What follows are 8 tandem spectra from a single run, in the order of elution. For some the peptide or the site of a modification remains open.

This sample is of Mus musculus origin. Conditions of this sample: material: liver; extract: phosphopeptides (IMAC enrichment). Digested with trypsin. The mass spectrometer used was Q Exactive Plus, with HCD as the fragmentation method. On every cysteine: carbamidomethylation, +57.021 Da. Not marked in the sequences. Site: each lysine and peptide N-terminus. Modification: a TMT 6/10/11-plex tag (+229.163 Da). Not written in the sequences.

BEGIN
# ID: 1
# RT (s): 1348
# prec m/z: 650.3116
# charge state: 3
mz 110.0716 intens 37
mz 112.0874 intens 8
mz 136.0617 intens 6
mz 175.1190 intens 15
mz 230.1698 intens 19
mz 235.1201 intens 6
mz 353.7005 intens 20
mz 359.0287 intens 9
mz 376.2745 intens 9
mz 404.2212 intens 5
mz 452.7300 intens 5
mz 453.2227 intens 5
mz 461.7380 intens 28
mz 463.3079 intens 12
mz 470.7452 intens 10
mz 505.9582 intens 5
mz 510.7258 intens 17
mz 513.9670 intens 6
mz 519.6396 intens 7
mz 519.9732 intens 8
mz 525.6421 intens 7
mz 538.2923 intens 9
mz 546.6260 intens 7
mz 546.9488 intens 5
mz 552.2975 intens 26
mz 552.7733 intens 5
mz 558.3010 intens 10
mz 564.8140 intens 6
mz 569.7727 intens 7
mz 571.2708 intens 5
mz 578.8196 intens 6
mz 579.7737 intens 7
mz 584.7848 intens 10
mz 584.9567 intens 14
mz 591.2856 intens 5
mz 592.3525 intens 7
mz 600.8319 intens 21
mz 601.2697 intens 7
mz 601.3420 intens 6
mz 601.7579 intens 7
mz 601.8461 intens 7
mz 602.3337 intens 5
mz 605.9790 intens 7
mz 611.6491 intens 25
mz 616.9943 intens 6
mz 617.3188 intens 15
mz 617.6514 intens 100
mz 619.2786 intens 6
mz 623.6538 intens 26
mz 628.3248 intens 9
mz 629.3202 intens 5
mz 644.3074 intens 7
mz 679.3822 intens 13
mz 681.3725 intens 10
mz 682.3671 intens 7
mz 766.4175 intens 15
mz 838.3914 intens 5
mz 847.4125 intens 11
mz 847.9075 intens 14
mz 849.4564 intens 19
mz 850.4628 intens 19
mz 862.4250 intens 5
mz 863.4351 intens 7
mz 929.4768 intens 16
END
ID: HRNS[+79.9663]TDYSSESK (strong, 95%)
Modified residues: phosphorylation on S4
Calculated monoisotopic mass: 1947.9093 Da
Protein match: Transducin-like enhancer protein 4 (Tle4, Q62441)
Explained peaks: 376.2745 -> y1 | 463.3079 -> y2 | 592.3525 -> y3 | 679.3822 -> y4 | 766.4175 -> y5 | 929.4768 -> y6 | 510.7258 -> b6^2 | 353.7005 -> b4-98^2 | 404.2212 -> b5-98^2 | 461.7380 -> b6-98^2 | 617.6514 -> parent-98^3 | 644.3074 -> parent-18^3 | 110.0716 -> imm(H) | 112.0874 -> imm(R-17) | 230.1698 -> whole tag

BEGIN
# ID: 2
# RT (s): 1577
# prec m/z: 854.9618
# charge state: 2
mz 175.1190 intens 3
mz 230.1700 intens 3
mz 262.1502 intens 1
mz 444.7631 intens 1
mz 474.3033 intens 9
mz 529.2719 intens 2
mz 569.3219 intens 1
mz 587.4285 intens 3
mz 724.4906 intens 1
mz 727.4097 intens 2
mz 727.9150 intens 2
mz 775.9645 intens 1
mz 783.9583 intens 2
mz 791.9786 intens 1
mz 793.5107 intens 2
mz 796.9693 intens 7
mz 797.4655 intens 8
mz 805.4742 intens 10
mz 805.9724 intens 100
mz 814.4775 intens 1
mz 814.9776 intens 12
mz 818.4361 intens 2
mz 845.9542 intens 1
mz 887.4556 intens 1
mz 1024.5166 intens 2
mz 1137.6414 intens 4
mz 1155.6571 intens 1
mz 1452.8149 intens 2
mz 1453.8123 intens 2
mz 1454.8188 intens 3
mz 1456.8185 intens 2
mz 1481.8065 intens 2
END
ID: KHS[+79.9663]QTDLVSR (very strong, 98%)
Modified residues: phosphorylation on S3
Calculated monoisotopic mass: 1707.9075 Da
Protein match: Tumor protein p53-inducible protein 11 (Trp53i11, Q4QQM4)
Explained peaks: 175.1190 -> y1 | 262.1502 -> y2 | 474.3033 -> y4 | 818.4361 -> y7 | 587.4285 -> b1 | 724.4906 -> b2 | 887.4556 -> y8-98 | 1024.5166 -> y9-98 | 793.5107 -> b3-98 | 1137.6414 -> b6-98 | 569.3219 -> b6-98^2 | 805.9724 -> parent-98^2 | 845.9542 -> parent-18^2 | 230.1700 -> whole tag

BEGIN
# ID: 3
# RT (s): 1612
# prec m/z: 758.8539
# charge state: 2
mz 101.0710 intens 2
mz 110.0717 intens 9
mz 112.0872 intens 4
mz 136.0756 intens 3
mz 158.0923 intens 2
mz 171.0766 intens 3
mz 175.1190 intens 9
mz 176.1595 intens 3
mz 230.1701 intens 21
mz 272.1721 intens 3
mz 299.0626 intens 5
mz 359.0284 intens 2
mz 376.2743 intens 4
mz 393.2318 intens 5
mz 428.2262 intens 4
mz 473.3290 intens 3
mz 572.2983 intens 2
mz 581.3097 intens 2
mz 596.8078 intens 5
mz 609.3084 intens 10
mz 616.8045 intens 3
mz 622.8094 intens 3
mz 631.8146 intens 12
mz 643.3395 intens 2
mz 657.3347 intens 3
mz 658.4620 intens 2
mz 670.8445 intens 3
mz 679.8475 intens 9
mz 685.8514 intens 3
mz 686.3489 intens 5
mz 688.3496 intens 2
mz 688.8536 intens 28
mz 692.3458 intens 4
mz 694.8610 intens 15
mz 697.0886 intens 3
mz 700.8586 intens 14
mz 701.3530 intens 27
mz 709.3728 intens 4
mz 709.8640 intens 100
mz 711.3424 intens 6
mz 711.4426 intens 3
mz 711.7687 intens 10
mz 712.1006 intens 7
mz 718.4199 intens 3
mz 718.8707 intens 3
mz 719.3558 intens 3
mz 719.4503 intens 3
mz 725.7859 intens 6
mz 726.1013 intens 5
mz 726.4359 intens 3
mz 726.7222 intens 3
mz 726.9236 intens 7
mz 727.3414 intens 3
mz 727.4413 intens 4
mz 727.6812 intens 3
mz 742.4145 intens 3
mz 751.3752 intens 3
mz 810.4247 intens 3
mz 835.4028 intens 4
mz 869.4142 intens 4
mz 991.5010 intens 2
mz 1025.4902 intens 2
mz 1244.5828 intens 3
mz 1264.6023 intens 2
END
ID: YSEPERPSS[+79.9663]R (weak, 60%); YSEPERPS[+79.9663]SR (weak, 40%)
The doubt is over which residue is modified.
Protein match: Protein transport protein Sec16A (Sec16a, E9QAT4)
Explained peaks, taking the likeliest candidate: 175.1190 -> y1 | 393.2318 -> b1 | 609.3084 -> b3 | 835.4028 -> b5 | 991.5010 -> b6 | 158.0923 -> y1-17 | 428.2262 -> y4-98 | 810.4247 -> y7-98 | 688.3496 -> b4-18 | 622.8094 -> b9-98^2 | 581.3097 -> a3 | 709.8640 -> parent-98^2 | 112.0872 -> imm(R-17) | 136.0756 -> imm(Y) | 230.1701 -> whole tag

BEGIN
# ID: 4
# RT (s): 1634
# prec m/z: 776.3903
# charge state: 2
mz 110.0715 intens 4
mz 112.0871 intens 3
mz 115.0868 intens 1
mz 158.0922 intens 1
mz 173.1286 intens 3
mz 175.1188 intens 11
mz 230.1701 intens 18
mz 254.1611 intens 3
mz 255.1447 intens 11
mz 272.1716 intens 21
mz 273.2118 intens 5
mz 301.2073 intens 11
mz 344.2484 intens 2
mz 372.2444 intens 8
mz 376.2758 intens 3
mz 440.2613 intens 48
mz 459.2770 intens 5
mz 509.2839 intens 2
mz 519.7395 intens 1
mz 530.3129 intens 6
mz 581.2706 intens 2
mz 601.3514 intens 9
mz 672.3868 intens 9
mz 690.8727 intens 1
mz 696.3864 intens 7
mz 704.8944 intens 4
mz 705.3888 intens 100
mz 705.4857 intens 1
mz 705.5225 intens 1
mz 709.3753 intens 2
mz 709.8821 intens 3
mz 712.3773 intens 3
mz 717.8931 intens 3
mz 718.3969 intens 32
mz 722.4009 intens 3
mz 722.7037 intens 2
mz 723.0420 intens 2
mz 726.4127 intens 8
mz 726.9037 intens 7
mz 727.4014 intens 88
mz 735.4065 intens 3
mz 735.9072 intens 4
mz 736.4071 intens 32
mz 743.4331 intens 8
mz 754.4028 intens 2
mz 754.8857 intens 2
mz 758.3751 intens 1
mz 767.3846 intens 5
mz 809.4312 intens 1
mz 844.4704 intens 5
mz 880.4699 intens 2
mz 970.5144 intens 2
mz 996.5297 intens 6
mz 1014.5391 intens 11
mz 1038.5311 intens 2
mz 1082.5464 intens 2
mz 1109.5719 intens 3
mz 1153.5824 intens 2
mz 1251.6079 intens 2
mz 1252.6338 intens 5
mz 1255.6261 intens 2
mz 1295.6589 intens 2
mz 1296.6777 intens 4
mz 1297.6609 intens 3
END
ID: AASAAAATTS[+79.9663]PAPR (moderate, 80%); AASAAAATT[+79.9663]SPAPR (very weak, 15%)
The doubt is over which residue is modified.
Explained peaks, taking the likeliest candidate: 175.1188 -> y1 | 272.1716 -> y2 | 440.2613 -> y4 | 301.2073 -> b1 | 372.2444 -> b2 | 459.2770 -> b3 | 530.3129 -> b4 | 601.3514 -> b5 | 672.3868 -> b6 | 844.4704 -> b8 | 158.0922 -> y1-17 | 254.1611 -> y2-18 | 255.1447 -> y2-17 | 509.2839 -> y5-98 | 1014.5391 -> b10-98 | 273.2118 -> a1 | 344.2484 -> a2 | 727.4014 -> parent-98^2 | 767.3846 -> parent-18^2 | 112.0871 -> imm(R-17) | 230.1701 -> whole tag

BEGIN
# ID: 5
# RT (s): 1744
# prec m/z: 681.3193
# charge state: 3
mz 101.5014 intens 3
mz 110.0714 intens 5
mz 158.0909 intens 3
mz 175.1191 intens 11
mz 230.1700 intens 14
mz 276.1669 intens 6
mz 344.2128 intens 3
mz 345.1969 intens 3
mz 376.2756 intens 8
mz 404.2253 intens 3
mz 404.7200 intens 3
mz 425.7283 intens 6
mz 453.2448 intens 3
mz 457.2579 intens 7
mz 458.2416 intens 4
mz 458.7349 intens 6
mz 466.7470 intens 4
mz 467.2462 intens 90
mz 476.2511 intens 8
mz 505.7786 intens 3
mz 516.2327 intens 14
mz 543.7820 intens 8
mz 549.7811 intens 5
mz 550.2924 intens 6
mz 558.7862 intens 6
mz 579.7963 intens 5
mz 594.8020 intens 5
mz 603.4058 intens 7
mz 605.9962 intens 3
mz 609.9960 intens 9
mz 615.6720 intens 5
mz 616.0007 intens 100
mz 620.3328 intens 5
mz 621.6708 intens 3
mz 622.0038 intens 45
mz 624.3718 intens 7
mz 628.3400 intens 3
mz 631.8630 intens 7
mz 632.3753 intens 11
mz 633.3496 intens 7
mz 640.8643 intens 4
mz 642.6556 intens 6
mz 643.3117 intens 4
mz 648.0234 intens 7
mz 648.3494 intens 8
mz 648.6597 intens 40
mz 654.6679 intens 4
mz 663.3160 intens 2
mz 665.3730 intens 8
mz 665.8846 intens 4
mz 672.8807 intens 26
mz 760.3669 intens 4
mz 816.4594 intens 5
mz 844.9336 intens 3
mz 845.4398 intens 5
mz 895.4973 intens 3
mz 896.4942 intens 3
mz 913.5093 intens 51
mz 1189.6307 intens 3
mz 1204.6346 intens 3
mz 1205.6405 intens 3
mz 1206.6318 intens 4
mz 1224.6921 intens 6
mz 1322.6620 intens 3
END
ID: NHS[+79.9663]GSRT[+79.9663]PPVALSSSR (weak, 60%); NHSGS[+79.9663]RT[+79.9663]PPVALSSSR (very weak, 30%)
The doubt is over which residue is modified.
Protein match: Serine/arginine repetitive matrix protein 2 (Srrm2, Q8BTI8)
Explained peaks, taking the likeliest candidate: 175.1191 -> y1 | 620.3328 -> y6 | 816.4594 -> y8 | 913.5093 -> y9 | 457.2579 -> y9^2 | 344.2128 -> b1 | 158.0909 -> y1-17 | 895.4973 -> y9-18 | 550.2924 -> b3-98 | 425.7283 -> b6-98^2 | 516.2327 -> b7-98^2 | 648.6597 -> parent-98^3 | 110.0714 -> imm(H) | 230.1700 -> whole tag

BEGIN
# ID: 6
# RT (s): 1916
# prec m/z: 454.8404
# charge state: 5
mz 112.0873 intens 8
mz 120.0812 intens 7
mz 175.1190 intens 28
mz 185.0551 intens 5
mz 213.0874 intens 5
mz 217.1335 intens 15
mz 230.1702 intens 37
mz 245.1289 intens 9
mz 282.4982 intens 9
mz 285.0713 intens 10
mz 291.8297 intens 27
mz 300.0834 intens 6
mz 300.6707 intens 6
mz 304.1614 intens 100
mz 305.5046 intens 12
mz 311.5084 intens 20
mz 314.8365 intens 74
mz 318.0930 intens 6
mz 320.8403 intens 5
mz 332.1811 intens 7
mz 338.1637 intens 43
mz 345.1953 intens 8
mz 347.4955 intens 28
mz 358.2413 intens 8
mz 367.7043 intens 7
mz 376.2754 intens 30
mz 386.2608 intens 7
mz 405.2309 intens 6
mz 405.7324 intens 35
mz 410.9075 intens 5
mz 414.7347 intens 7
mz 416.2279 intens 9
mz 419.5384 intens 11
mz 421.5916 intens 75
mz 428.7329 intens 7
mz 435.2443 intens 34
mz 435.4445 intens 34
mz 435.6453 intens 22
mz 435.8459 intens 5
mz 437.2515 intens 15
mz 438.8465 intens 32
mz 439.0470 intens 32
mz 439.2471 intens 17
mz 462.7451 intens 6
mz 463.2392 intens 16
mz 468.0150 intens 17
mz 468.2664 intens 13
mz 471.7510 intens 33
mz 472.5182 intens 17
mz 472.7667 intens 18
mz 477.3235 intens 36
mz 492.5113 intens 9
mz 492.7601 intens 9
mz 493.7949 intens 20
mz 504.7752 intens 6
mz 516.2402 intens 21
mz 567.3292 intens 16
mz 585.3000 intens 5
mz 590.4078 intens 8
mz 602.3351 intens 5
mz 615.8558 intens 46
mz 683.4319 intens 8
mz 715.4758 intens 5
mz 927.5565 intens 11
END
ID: DRESRS[+79.9663]PFLKPDER (strong, 90%); DRES[+79.9663]RSPFLKPDER (very weak, 5%)
The doubt is over which residue is modified.
Modified residues: phosphorylation on S6
Calculated monoisotopic mass: 2269.1622 Da
Protein match: Splicing factor, arginine/serine-rich 19 (Scaf1, Q5U4C3)
Explained peaks, taking the likeliest candidate: 175.1190 -> y1 | 304.1614 -> y2 | 516.2402 -> y4 | 437.2515 -> y5^2 | 493.7949 -> y6^2 | 567.3292 -> y7^2 | 615.8558 -> y8^2 | 410.9075 -> y8^3 | 345.1953 -> b1 | 291.8297 -> b5^3 | 347.4955 -> b6^3 | 471.7510 -> b6-98^2 | 435.2443 -> parent-98^5 | 683.4319 -> int. LKPD | 112.0873 -> imm(R-17) | 120.0812 -> imm(F) | 230.1702 -> whole tag | 435.4445 -> parent-98^5 13C | 435.6453 -> parent-98^5 13C2 | 435.8459 -> parent-98^5 13C3

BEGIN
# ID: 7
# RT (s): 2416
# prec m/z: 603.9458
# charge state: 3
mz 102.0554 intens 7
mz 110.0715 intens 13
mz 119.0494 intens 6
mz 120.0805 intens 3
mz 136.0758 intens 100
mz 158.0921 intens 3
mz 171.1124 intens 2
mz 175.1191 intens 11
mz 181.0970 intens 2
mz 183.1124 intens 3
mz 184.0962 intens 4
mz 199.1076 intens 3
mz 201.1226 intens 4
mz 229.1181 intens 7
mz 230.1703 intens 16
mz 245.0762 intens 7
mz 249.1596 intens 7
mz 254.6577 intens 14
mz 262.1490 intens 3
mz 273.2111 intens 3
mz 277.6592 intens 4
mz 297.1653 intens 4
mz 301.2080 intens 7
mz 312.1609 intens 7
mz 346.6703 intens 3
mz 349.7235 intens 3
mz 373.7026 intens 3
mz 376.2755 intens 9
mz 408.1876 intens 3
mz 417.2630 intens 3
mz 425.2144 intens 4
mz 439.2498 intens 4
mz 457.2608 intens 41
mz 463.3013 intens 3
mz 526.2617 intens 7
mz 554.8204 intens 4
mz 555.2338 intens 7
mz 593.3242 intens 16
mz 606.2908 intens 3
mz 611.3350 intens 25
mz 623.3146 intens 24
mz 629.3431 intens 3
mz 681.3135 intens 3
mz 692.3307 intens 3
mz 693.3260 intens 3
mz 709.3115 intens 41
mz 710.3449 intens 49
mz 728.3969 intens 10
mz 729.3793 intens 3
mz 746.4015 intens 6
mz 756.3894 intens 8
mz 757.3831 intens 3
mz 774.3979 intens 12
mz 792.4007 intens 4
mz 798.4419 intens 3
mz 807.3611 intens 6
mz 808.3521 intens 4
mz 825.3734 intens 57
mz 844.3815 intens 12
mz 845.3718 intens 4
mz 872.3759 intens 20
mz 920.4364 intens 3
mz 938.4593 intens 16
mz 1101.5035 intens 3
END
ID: ASS[+79.9663]PGYIDSPTYSR (moderate, 75%); AS[+79.9663]SPGYIDSPTYSR (very weak, 25%)
The doubt is over which residue is modified.
Protein match: Actin-binding LIM protein 3 (Ablim3, Q69ZX8)
Explained peaks, taking the likeliest candidate: 175.1191 -> y1 | 262.1490 -> y2 | 425.2144 -> y3 | 526.2617 -> y4 | 623.3146 -> y5 | 312.1609 -> y5^2 | 710.3449 -> y6 | 825.3734 -> y7 | 938.4593 -> y8 | 301.2080 -> b1 | 555.2338 -> b3 | 709.3115 -> b5 | 872.3759 -> b6 | 158.0921 -> y1-17 | 408.1876 -> y3-17 | 606.2908 -> y5-17 | 692.3307 -> y6-18 | 693.3260 -> y6-17 | 346.6703 -> y6-18^2 | 807.3611 -> y7-18 | 808.3521 -> y7-17 | 457.2608 -> b3-98 | 611.3350 -> b5-98 | 774.3979 -> b6-98 | 273.2111 -> a1 | 681.3135 -> a5 | 844.3815 -> a6 | 171.1124 -> int. PT-28 | 181.0970 -> int. PT-18 | 199.1076 -> int. PT | 201.1226 -> int. ID-28 | 229.1181 -> int. ID | 136.0758 -> imm(Y) | 230.1703 -> whole tag

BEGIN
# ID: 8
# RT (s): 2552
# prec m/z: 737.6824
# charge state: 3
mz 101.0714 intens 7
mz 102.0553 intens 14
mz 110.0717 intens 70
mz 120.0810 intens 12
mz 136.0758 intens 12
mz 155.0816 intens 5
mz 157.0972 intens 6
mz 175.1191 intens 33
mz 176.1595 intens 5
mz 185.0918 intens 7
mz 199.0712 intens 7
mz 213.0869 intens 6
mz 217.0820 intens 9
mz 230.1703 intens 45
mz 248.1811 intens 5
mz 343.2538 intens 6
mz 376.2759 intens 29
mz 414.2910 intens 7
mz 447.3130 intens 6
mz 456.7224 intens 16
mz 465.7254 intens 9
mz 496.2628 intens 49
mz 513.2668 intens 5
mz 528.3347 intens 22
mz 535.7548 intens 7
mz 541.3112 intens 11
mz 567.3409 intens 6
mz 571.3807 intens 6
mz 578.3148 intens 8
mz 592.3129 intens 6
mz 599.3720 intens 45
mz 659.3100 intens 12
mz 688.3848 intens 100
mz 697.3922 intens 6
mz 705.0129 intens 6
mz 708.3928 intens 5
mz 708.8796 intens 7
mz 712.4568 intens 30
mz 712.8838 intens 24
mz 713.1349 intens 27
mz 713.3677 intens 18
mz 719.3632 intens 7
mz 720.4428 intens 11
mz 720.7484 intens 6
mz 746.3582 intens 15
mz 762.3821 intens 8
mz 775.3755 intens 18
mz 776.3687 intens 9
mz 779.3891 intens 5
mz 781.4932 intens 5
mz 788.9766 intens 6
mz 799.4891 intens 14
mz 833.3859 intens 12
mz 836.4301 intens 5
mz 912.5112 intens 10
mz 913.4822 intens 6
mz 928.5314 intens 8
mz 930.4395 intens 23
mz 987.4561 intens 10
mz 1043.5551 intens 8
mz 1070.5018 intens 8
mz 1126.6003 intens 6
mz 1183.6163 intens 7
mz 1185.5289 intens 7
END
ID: LANALSEDT[+79.9663]GPSSYPSHR (very strong, 99%)
Modified residues: phosphorylation on T9
Calculated monoisotopic mass: 2210.0208 Da
Protein match: Chemerin-like receptor 1 (Cmklr1, P97468)
Explained peaks: 175.1191 -> y1 | 496.2628 -> y4 | 746.3582 -> y6 | 833.3859 -> y7 | 930.4395 -> y8 | 465.7254 -> y8^2 | 987.4561 -> y9 | 343.2538 -> b1 | 414.2910 -> b2 | 528.3347 -> b3 | 599.3720 -> b4 | 712.4568 -> b5 | 799.4891 -> b6 | 928.5314 -> b7 | 1043.5551 -> b8 | 456.7224 -> y8-18^2 | 1070.5018 -> y10-98 | 535.7548 -> y10-98^2 | 1185.5289 -> y11-98 | 1126.6003 -> b9-98 | 1183.6163 -> b10-98 | 571.3807 -> a4 | 155.0816 -> int. GP | 157.0972 -> int. PS-28 | 185.0918 -> int. PS | 199.0712 -> int. SE-18 | 217.0820 -> int. SE | 102.0553 -> imm(E) | 110.0717 -> imm(H) | 136.0758 -> imm(Y) | 230.1703 -> whole tag